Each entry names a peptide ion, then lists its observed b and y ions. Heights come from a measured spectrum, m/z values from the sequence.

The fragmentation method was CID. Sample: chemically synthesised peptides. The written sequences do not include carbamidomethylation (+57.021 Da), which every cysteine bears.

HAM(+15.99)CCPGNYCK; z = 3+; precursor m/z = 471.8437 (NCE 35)
147.113 | 2 y1 / 178.573 | 3 b3 2+ / 209.103 | 1 b2 / 235.607 | 1 y3 2+ / 258.588 | 11 b4 2+ / 307.143 | 5 y2 / 321.139 | 1 y5 2+ / 338.604 | 48 b5 2+ / 356.139 | 5 b3 / 369.666 | 59 y6 2+
387.130 | 3 b6 2+ / 415.641 | 12 b7 2+ / 449.681 | 3 y7 2+ / 516.169 | 7 b4 / 529.696 | 4 y8 2+ / 554.194 | 12 b9 2+ / 584.250 | 12 y4 / 603.214 | 1 y9 2+ / 634.209 | 20 b10 2+ / 641.271 | 11 y5
676.200 | 33 b5 / 738.324 | 100 y6 / 830.274 | 1 b7 / 898.355 | 1 y7 / 944.317 | 1 b8

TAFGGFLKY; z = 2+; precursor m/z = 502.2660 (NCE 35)
173.092 | 25 b2 / 182.081 | 32 y1 / 285.668 | 1 y4 2+ / 310.176 | 20 y2 / 314.179 | 1 y5 2+ / 320.160 | 10 b3 / 377.182 | 4 b4 / 411.729 | 19 b8 2+ / 416.224 | 44 y7 2+ / 423.260 | 5 y3
434.203 | 2 b5 / 451.742 | 1 y8 2+ / 570.329 | 4 y4 / 581.272 | 5 b6 / 627.350 | 10 y5 / 684.372 | 34 y6 / 694.356 | 34 b7 / 822.451 | 80 b8 / 831.440 | 100 y7 / 902.477 | 2 y8

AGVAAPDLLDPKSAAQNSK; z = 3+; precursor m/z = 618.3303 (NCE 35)
228.134 | 3 b3 / 274.145 | 1 y5 2+ / 299.171 | 4 b4 / 348.188 | 1 y3 / 370.208 | 10 b5 / 465.754 | 13 y9 2+ / 467.261 | 1 b6 / 476.246 | 1 y4 / 523.267 | 3 y10 2+ / 547.283 | 1 y5
579.809 | 1 y11 2+ / 582.288 | 1 b7 / 636.351 | 1 y12 2+ / 689.372 | 1 b15 2+ / 693.865 | 1 y13 2+ / 695.372 | 1 b8 / 705.353 | 1 y7 / 742.391 | 100 y14 2+ / 777.910 | 43 y15 2+ / 808.456 | 1 b9
813.428 | 72 y16 2+ / 853.939 | 1 b18 2+ / 862.963 | 3 y17 2+ / 891.473 | 1 y18 2+ / 923.483 | 4 b10 / 930.500 | 2 y9 / 1020.536 | 1 b11 / 1045.527 | 1 y10 / 1148.631 | 1 b12 / 1235.663 | 1 b13
1271.695 | 1 y12

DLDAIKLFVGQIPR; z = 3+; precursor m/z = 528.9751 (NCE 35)
175.119 | 1 y1 / 229.118 | 10 b2 / 257.161 | 1 y4 2+ / 272.172 | 7 y2 / 285.672 | 4 y5 2+ / 328.684 | 1 b6 2+ / 335.206 | 6 y6 2+ / 344.145 | 6 b3 / 385.226 | 7 b7 2+ / 385.256 | 7 y3
408.740 | 2 y7 2+ / 415.182 | 7 b4 / 458.761 | 4 b8 2+ / 465.282 | 1 y8 2+ / 508.295 | 9 b9 2+ / 513.314 | 7 y4 / 528.266 | 1 b5 / 536.805 | 1 b10 2+ / 570.336 | 22 y5 / 585.872 | 8 y10 2+
600.835 | 3 b11 2+ / 621.390 | 11 y11 2+ / 656.361 | 1 b6 / 657.377 | 4 b12 2+ / 669.404 | 7 y6 / 678.904 | 100 y12 2+ / 705.903 | 1 b13 2+ / 735.446 | 1 y13 2+ / 769.445 | 3 b7 / 816.473 | 3 y7
916.514 | 5 b8 / 929.557 | 1 y8 / 1015.582 | 3 b9 / 1072.604 | 1 b10 / 1200.662 | 1 b11

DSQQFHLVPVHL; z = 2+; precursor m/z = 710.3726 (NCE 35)
203.066 | 1 b2 / 269.161 | 13 y2 / 331.125 | 1 b3 / 339.221 | 1 y6 2+ / 368.229 | 2 y3 / 372.159 | 1 b6 2+ / 407.750 | 1 y7 2+ / 459.183 | 2 b4 / 465.282 | 38 y4 / 478.235 | 5 b8 2+
481.285 | 1 y8 2+ / 526.762 | 3 b9 2+ / 545.314 | 1 y9 2+ / 564.350 | 11 y5 / 576.296 | 1 b10 2+ / 606.252 | 3 b5 / 609.343 | 2 y10 2+ / 644.825 | 95 b11 2+ / 652.859 | 100 y11 2+ / 677.434 | 11 y6
743.311 | 7 b6 / 814.493 | 9 y7 / 856.395 | 13 b7 / 955.463 | 62 b8 / 961.562 | 18 y8 / 1052.516 | 1 b9 / 1089.620 | 2 y9 / 1151.584 | 20 b10 / 1217.679 | 1 y10 / 1288.643 | 1 b11
1304.711 | 1 y11

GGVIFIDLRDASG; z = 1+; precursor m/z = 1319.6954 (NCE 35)
474.271 | 2 b5 / 505.237 | 3 y5 / 587.355 | 1 b6 / 618.321 | 100 y6 / 702.382 | 2 b7 / 733.348 | 4 y7 / 815.466 | 1 b8 / 846.432 | 2 y8 / 971.567 | 11 b9 / 993.500 | 3 y9
1086.594 | 31 b10 / 1106.584 | 2 y10 / 1157.631 | 4 b11 / 1205.652 | 4 y11 / 1244.663 | 7 b12 / 1262.674 | 4 y12

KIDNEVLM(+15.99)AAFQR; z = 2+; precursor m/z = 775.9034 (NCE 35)
242.186 | 4 b2 / 303.178 | 9 y2 / 350.187 | 1 b6 2+ / 357.213 | 28 b3 / 370.181 | 1 y6 2+ / 450.246 | 43 y3 / 471.256 | 7 b4 / 476.258 | 1 y8 2+ / 480.247 | 1 b8 2+ / 515.766 | 1 b9 2+
521.283 | 39 y4 / 551.284 | 3 b10 2+ / 592.320 | 60 y5 / 597.800 | 1 y10 2+ / 600.299 | 14 b5 / 624.818 | 1 b11 2+ / 655.314 | 3 y11 2+ / 688.848 | 1 b12 2+ / 699.367 | 31 b6 / 711.856 | 7 y12 2+
739.356 | 60 y6 / 812.451 | 27 b7 / 852.440 | 100 y7 / 951.508 | 76 y8 / 959.487 | 13 b8 / 1030.524 | 11 b9 / 1080.551 | 25 y9 / 1101.561 | 22 b10 / 1194.594 | 54 y10 / 1248.629 | 10 b11
1309.620 | 61 y11 / 1376.688 | 9 b12 / 1422.705 | 22 y12

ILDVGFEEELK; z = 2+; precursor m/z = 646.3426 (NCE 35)
227.175 | 1 b2 / 397.700 | 1 y6 2+ / 498.292 | 10 b5 / 518.282 | 10 y4 / 533.259 | 3 y9 2+ / 589.801 | 4 y10 2+ / 645.361 | 1 b6 / 647.325 | 1 y5 / 774.403 | 5 b7 / 794.393 | 33 y6
851.415 | 100 y7 / 903.446 | 3 b8 / 950.483 | 39 y8 / 1032.488 | 6 b9 / 1065.510 | 88 y9 / 1145.573 | 7 b10 / 1178.594 | 10 y10

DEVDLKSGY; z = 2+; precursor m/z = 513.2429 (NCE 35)
182.081 | 7 y1 / 239.103 | 2 y2 / 245.077 | 79 b2 / 326.135 | 10 y3 / 341.674 | 1 y6 2+ / 344.145 | 30 b3 / 391.208 | 8 y7 2+ / 394.195 | 1 b7 2+ / 422.706 | 1 b8 2+ / 454.230 | 32 y4
459.172 | 14 b4 / 567.314 | 22 y5 / 572.256 | 20 b5 / 682.341 | 100 y6 / 700.351 | 5 b6 / 781.409 | 90 y7 / 787.383 | 3 b7 / 844.405 | 7 b8

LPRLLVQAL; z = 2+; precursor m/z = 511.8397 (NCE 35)
203.139 | 15 y2 / 211.144 | 1 b2 / 297.210 | 1 b5 2+ / 331.198 | 11 y3 / 346.745 | 1 b6 2+ / 367.245 | 3 b3 / 406.771 | 1 y7 2+ / 410.774 | 22 b7 2+ / 430.266 | 7 y4 / 446.292 | 100 b8 2+
455.298 | 6 y8 2+ / 480.329 | 3 b4 / 543.350 | 1 y5 / 593.413 | 13 b5 / 656.434 | 2 y6 / 692.482 | 33 b6 / 812.535 | 1 y7 / 820.540 | 40 b7 / 891.577 | 8 b8 / 909.588 | 1 y8

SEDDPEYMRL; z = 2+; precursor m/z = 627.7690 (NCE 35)
217.082 | 20 b2 / 288.203 | 16 y2 / 332.109 | 12 b3 / 356.178 | 1 y5 2+ / 404.705 | 9 y6 2+ / 419.243 | 22 y3 / 447.136 | 50 b4 / 462.218 | 2 y7 2+ / 519.732 | 3 y8 2+ / 544.189 | 4 b5
562.222 | 44 b9 2+ / 582.307 | 19 y4 / 584.253 | 5 y9 2+ / 673.231 | 10 b6 / 711.349 | 7 y5 / 808.402 | 100 y6 / 836.294 | 13 b7 / 923.429 | 18 y7 / 967.335 | 12 b8 / 1038.456 | 49 y8
1123.436 | 1 b9 / 1167.499 | 1 y9

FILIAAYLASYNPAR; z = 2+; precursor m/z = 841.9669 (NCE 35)
246.156 | 1 y2 / 261.160 | 4 b2 / 343.209 | 29 y3 / 374.244 | 6 b3 / 389.696 | 3 y7 2+ / 446.238 | 2 y8 2+ / 457.252 | 96 y4 / 487.328 | 11 b4 / 558.365 | 9 b5 / 563.288 | 6 y10 2+
620.315 | 58 y5 / 629.402 | 11 b6 / 655.349 | 8 y12 2+ / 707.347 | 100 y6 / 768.433 | 22 y14 2+ / 778.384 | 83 y7 / 792.465 | 42 b7 / 891.468 | 20 y8 / 905.549 | 41 b8 / 976.587 | 73 b9
1054.532 | 16 y9 / 1063.619 | 48 b10 / 1125.569 | 19 y10 / 1196.606 | 17 y11 / 1226.682 | 29 b11 / 1309.690 | 9 y12 / 1340.725 | 32 b12 / 1422.774 | 9 y13 / 1508.815 | 11 b14 / 1535.858 | 10 y14

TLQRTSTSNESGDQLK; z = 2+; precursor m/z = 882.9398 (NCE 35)
260.197 | 3 y2 / 343.198 | 1 b3 / 388.255 | 24 y3 / 438.233 | 1 b8 2+ / 489.230 | 1 y9 2+ / 495.254 | 1 b9 2+ / 499.299 | 12 b4 / 503.282 | 5 y4 / 559.775 | 2 b10 2+ / 560.304 | 12 y5
583.270 | 3 y11 2+ / 600.346 | 8 b5 / 603.291 | 3 b11 2+ / 631.802 | 3 b12 2+ / 633.794 | 1 y12 2+ / 647.336 | 44 y6 / 687.378 | 13 b6 / 689.316 | 10 b13 2+ / 753.345 | 11 b14 2+ / 776.378 | 20 y7
788.426 | 22 b7 / 809.887 | 19 b15 2+ / 832.416 | 5 y15 2+ / 875.458 | 38 b8 / 890.421 | 4 y8 / 977.453 | 15 y9 / 989.501 | 20 b9 / 1078.501 | 10 y10 / 1118.544 | 62 b10 / 1165.533 | 12 y11
1205.576 | 17 b11 / 1262.597 | 10 b12 / 1266.581 | 14 y12 / 1377.624 | 100 b13 / 1422.682 | 2 y13 / 1505.683 | 27 b14 / 1550.740 | 1 y14 / 1618.767 | 22 b15